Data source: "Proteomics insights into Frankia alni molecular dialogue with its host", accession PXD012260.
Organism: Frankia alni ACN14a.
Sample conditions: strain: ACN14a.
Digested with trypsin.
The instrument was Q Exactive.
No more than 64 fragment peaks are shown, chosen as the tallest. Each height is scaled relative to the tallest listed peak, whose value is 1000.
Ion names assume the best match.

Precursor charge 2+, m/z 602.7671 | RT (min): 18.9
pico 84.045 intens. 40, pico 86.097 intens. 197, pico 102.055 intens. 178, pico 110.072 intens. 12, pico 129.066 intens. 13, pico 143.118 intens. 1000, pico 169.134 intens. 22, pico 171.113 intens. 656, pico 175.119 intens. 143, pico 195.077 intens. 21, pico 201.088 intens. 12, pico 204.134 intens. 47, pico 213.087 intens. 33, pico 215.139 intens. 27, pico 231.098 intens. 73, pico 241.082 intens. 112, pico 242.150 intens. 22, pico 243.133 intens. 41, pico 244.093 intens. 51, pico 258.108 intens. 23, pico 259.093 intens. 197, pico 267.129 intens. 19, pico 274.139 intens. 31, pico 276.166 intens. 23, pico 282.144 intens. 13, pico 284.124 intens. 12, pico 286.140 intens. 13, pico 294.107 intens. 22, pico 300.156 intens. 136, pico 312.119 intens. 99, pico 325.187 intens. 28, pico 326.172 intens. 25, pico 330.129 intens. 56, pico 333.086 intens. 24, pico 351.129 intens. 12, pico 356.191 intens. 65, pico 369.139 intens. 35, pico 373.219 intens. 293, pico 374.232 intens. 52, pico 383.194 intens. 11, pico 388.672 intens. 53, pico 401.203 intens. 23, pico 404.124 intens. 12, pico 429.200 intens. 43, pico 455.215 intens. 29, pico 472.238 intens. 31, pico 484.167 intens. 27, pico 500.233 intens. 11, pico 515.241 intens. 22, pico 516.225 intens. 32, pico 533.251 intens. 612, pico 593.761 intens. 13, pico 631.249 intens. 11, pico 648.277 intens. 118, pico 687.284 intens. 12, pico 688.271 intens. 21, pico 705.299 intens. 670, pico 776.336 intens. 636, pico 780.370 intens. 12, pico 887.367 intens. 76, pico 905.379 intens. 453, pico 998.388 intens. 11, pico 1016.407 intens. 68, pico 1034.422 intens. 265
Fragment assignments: 175.119 is y1 +R, 276.166 is y2 +T, 373.219 is y3 +P, 533.251 is y4 +C(cam), 648.277 is y5 +D, 705.299 is y6 +G, 776.336 is y7 +A, 388.672 is y7(2+), 905.379 is y8 +E, 1034.422 is y9 +E, 171.113 is b2 +GL, 300.156 is b3 +E, 429.200 is b4 +E, 500.233 is b5 +A, 356.191 is y3-NH3, 515.241 is y4-H2O, 516.225 is y4-NH3, 631.249 is y5-NH3, 687.284 is y6-H2O, 688.271 is y6-NH3, 887.367 is y8-H2O, 1016.407 is y9-H2O, 282.144 is b3-H2O, 143.118 is a2, 401.203 is a4, 472.238 is a5, 593.761 is precursor-H2O(2+), 129.066 is AG internal, 201.088 is EA internal, 215.139 is LE-CO internal, 231.098 is EE-CO internal, 241.082 is EE-H2O internal, 243.133 is LE internal, 244.093 is AGD internal, 258.108 is EAG internal, 259.093 is EE internal, 312.119 is EEA-H2O internal, 330.129 is EEA internal, 333.086 is GDC(cam) internal, 404.124 is AGDC(cam) internal, 84.045 is immonium E-H2O, 86.097 is immonium L/I, 102.055 is immonium E
Suggested sequence: GLEEAGDC(cam)PTR, 99%
Error: +0.5 ppm
Cleavages seen: 9 of 10
Order not fixed by the main ion series: G1-L2